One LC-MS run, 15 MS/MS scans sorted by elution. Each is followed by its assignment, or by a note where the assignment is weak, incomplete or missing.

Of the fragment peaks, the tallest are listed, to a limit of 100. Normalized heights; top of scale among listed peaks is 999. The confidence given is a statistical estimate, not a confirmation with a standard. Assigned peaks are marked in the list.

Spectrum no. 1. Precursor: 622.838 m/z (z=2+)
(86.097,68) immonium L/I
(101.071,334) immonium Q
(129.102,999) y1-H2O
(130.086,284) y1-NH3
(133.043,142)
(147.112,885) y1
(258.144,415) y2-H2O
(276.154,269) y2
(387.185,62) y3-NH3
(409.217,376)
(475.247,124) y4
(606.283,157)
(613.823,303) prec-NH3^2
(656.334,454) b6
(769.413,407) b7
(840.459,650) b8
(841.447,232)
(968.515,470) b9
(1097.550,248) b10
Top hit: AARDLELAQEK via the M+1 peak
Certainty: confident
Intensity explained: 87%
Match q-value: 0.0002

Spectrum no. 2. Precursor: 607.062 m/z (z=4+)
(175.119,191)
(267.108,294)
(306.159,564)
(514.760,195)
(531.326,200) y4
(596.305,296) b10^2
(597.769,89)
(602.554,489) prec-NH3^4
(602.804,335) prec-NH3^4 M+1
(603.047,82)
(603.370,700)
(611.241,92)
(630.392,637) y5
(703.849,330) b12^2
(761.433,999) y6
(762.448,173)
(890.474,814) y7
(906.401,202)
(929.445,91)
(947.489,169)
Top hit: C[+57.0215]GHRPNKEIVSQQEMVDRIK via the M+1 peak
Certainty: fairly confident
Intensity explained: 59%
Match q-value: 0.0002

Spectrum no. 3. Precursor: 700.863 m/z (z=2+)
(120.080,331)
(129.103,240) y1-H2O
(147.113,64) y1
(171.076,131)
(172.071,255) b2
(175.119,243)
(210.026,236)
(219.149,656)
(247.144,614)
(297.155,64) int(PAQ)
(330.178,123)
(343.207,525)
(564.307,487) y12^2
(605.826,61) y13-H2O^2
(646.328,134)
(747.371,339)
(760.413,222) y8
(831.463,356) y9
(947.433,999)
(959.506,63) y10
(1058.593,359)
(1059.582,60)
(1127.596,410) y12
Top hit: GNTPAQAAAAATLDK via the M+1 peak
Certainty: fairly confident
Intensity explained: 32%
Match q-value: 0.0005

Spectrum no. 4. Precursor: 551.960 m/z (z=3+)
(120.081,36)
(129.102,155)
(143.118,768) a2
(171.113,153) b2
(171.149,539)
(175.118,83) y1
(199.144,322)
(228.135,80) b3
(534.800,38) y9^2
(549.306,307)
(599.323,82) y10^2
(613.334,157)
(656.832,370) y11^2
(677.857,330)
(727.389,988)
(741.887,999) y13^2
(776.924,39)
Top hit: GLGLDEVREHTSAIR via the M+1 peak
Certainty: fairly confident
Intensity explained: 47%
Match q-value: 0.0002

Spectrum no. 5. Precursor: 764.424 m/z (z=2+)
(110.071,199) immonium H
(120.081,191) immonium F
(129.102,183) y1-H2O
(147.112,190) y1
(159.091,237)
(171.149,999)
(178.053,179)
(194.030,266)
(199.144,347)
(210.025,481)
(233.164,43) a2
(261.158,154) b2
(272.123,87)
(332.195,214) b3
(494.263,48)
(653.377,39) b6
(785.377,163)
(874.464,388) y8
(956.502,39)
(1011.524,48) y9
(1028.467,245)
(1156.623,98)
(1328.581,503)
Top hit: FLALAHPITGEVMK via the M+1 peak
Certainty: fairly confident
Intensity explained: 31%
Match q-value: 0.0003

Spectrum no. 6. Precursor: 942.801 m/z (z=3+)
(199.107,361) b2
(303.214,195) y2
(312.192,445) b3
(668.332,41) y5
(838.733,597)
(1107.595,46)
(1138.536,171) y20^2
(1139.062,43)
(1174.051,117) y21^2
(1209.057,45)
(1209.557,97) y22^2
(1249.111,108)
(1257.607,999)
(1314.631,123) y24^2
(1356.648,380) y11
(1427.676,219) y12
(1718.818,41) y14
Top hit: TPLPAAANN[+0.9840]GSIYQAGFEQNLYSDRK
Certainty: tentative
Lower-ranked matches: TPLPAAAN[+0.9840]NGSIYQAGFEQNLYSDRK [doubtful]; TPLPAAANNGSIYQAGFEQNLYSDRK via the M+1 peak [doubtful]
Either deamidation, or the instrument picked a heavier isotope.

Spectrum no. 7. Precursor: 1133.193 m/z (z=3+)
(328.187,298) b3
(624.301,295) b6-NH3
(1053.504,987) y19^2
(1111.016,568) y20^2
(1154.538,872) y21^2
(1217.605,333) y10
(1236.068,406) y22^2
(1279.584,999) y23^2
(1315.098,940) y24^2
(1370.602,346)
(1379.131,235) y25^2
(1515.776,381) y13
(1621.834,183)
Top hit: LDVANQQASYSN[+0.9840]GFEAADGQLSANEKQWQAR
Certainty: fairly confident
Intensity explained: 92%
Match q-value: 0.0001

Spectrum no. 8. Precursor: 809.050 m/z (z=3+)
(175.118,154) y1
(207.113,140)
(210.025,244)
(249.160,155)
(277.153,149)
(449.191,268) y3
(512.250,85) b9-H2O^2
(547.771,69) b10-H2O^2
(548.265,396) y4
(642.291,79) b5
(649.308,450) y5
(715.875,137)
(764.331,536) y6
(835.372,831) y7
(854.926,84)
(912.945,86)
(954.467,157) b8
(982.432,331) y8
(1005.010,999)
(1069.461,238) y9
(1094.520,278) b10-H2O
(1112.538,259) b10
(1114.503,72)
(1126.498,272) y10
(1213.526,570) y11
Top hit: IDEHFIQASAVSGSFADTVC[+57.0215]NR via the M+1 peak
Certainty: confident
Intensity explained: 71%
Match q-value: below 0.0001

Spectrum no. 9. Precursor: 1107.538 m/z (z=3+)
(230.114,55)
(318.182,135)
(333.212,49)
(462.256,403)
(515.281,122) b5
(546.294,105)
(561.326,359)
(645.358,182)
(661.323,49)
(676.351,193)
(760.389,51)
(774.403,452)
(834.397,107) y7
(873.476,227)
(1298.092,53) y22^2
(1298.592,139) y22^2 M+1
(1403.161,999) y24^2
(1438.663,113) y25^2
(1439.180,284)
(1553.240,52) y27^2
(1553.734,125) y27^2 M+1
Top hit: TITQAPIWC[+57.0215]SSDLRDGNQSLIEPMDSEKK via the M+1 peak
Certainty: tentative

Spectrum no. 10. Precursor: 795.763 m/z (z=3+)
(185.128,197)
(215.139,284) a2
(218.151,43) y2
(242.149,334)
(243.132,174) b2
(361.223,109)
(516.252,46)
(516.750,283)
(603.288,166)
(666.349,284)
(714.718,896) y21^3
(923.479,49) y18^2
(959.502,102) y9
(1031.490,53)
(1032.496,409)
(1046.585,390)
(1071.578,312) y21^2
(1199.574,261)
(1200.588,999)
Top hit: IEPAKVEAMVAASKEDLLAAEAK via the M+1 peak
Certainty: tentative

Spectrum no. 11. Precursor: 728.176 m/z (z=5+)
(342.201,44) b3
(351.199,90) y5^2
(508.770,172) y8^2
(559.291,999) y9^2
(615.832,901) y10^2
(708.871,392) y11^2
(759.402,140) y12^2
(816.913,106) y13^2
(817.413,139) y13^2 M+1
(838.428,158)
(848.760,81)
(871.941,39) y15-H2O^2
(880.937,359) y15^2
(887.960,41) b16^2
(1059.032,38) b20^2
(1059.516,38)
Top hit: VLELTDGKKC[+57.0215]PVVYDGVGADTWLTSLDC[+57.0215]LRPR via the M+3 peak
Certainty: fairly confident
Intensity explained: 93%
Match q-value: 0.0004

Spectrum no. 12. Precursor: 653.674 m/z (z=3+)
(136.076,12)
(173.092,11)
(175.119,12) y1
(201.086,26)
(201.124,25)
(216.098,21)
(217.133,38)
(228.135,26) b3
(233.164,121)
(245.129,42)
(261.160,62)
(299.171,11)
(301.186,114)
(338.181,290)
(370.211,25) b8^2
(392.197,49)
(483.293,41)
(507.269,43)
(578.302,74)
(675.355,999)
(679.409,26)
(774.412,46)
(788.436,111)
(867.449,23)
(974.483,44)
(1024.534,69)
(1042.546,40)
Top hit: GGLGVAQRMNQQRTASQR via the M+1 peak
Certainty: tentative
Lower-ranked matches: QVAALPDPVGAIRDMSYR [doubtful]
More than one peptide fits the precursor and some of the fragments.

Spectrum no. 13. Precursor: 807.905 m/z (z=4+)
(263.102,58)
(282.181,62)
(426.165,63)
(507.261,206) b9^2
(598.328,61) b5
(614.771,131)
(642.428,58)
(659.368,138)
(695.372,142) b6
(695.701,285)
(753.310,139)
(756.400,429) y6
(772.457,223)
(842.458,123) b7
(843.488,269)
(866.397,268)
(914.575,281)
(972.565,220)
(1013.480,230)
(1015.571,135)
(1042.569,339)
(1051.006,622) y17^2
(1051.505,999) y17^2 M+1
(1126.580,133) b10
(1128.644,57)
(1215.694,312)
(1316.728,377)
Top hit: VNRDIPFNGLPWFFDHAETITPQNIER via the M+2 peak
Certainty: tentative

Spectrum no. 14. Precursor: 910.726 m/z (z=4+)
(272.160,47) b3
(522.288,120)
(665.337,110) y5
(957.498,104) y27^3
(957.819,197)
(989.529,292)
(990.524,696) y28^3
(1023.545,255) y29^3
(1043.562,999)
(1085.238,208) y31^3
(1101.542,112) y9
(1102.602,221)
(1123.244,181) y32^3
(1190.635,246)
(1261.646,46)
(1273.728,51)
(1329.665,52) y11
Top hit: SALNGQVVDGGAGLKKGTVITDEVLDGLEHGQWFK via the M+1 peak
Certainty: tentative
Lower-ranked matches: SALN[+0.9840]GQVVDGGAGLKKGTVITDEVLDGLEHGQWFK [doubtful]
Either deamidation, or the instrument picked a heavier isotope.

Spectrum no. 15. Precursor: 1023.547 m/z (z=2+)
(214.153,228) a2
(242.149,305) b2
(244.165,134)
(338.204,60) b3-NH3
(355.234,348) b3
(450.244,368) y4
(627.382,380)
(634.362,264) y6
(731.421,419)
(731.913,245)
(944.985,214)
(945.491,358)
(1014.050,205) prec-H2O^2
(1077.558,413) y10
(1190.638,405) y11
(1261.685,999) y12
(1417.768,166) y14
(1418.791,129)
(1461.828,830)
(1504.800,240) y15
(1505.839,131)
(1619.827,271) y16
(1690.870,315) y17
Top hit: QLLADSGVALNTLDAIAFGR via the M+1 peak
Certainty: fairly confident
Intensity explained: 62%
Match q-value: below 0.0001

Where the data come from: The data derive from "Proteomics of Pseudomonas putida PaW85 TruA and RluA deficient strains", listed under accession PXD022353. The origin of the sample is Pseudomonas putida KT2440. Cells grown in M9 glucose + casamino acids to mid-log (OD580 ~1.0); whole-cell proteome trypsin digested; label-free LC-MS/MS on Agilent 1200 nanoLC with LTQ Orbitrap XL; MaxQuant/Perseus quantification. Sample details: strain: PaW85 (KT2440 isogenic); material: whole cells; genotype: truA deletion; medium: M9 glucose + casamino acids; time: mid-log phase. Proteolysis: trypsin. Note that the instrument was LTQ Orbitrap XL.